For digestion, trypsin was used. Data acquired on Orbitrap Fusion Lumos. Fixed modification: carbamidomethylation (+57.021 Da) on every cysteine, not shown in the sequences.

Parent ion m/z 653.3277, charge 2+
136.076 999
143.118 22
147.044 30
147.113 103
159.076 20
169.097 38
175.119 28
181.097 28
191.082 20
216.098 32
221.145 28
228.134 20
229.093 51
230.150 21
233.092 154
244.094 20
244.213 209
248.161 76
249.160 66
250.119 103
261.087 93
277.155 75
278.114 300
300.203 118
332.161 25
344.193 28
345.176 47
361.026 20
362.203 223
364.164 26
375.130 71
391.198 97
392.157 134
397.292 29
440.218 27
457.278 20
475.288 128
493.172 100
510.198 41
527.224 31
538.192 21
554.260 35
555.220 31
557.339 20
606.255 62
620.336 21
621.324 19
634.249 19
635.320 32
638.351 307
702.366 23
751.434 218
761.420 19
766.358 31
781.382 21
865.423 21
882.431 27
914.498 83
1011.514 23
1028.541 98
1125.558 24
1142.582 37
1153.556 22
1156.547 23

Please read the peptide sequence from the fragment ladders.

Taking the precursor at m/z 653.3277 with its charge of 2+, we get a neutral mass of 1304.641 Da.

y series, read from the C-terminus, beginning at water plus a proton (19.018):
y1 147.113: +128.095 = K
y2 248.161: +101.048 = T
y3 362.203: +114.042 = N
y4 475.288: +113.085 = L/I
y5 638.351: +163.063 = Y
y6 751.434: +113.083 = L/I
y7 914.498: +163.064 = Y
y8 1028.541: +114.043 = N
y9 1142.582: +114.041 = N
Between the last y ion and the whole peptide (MH+): 163.07 = Y

The b-ion series, read from the N-terminus, with a start of 1.007 (one proton):
b2 278.114: +277.107 = a gap (could be N + Y, in either order)
b3 392.157: +114.043 = N
b4 555.220: +163.063 = Y

The matched peptide reads YNNYIYINTK and has a calculated mass of 1304.640 Da. The mass differences alone cannot distinguish L from I.

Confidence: confident, 99%
Peaks accounted for:
y1	147.113
y2	248.161
y3	362.203
y4	475.288
y5	638.351
y6	751.434
y7	914.498
y8	1028.541
y9	1142.582
b2	278.114
b3	392.157
b4	555.220
y2-H2O	230.150
y3-H2O	344.193
y3-NH3	345.176
y4-H2O	457.278
y5-H2O	620.336
y5-NH3	621.324
y8-NH3	1011.514
y9-NH3	1125.558
b2-NH3	261.087
b3-NH3	375.130
b4-NH3	538.192
a2	250.119
a3	364.164
a4	527.224
internal-NT	216.098
internal-IN	228.134
internal-NN	229.093
internal-YI-CO	249.160
internal-YI	277.155
internal-NYI	391.198
internal-YIY	440.218
internal-NYIY	554.260
immonium Y	136.076